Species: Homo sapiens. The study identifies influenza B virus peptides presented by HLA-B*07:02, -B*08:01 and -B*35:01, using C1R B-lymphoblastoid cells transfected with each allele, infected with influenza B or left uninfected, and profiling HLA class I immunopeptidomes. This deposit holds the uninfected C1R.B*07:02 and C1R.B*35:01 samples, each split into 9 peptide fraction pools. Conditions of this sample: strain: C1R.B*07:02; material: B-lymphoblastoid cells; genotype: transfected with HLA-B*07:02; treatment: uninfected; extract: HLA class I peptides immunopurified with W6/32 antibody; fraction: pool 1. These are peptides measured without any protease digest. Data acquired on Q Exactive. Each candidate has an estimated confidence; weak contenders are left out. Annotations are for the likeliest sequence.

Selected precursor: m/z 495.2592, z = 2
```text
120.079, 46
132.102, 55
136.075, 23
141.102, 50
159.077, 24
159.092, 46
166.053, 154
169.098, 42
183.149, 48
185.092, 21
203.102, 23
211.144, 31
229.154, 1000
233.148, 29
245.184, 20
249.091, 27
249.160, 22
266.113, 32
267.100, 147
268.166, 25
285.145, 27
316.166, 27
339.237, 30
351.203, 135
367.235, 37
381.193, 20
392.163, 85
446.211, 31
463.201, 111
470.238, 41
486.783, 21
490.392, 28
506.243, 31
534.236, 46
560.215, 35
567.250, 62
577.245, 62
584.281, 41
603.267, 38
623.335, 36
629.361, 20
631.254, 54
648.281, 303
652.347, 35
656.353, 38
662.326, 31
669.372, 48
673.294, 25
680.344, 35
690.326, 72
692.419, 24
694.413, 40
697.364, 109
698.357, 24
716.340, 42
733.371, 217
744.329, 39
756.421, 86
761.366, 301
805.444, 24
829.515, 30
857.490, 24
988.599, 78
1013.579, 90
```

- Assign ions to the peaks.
  y1+ at 132.102; y2+ at 229.154; b2+ at 169.098; b3+ at 316.166; b4+ at 463.201; b5+ at 534.236; b6+ at 648.281; b7+ at 761.366; y2-H2O+ at 211.144; b5-CH4SO+ at 470.238; b6-CH4SO+ at 584.281; b6-NH3+ at 631.254; b7-CH4SO+ at 697.364; a2+ at 141.102; a5+ at 506.243; a7+ at 733.371; internal PFM[Oxidation] at 392.163; internal PFM[Oxidation]AN at 577.245; internal PFM[Oxidation]ANI at 690.326; Imm-F at 120.079

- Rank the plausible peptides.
  APFM[Oxidation]ANIPL - 0.99

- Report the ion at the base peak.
  The signal at m/z 229.154 is annotated y2+: the last 2 residues (PL), charge 1+.